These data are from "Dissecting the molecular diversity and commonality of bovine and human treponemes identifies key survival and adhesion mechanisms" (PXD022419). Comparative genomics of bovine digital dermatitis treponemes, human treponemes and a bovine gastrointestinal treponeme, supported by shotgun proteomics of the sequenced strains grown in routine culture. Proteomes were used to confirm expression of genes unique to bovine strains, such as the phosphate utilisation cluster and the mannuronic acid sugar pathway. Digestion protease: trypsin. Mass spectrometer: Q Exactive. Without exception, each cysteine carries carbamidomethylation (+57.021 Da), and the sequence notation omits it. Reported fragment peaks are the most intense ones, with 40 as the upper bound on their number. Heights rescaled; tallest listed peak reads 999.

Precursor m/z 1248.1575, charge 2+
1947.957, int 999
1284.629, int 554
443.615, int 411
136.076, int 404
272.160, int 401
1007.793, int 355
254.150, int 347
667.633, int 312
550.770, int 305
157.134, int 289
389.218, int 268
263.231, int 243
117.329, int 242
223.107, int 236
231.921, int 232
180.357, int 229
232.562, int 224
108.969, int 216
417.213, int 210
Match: ALSYIPENPLILEWLGNAYYR - 0.60
Neutral mass: 2494.300 Da
Ion assignments: Imm-Y = 136.076, a2+ = 157.134, b3-H2O+ = 254.150, b3+ = 272.160, b4-H2O+ = 417.213, y10+ = 1284.629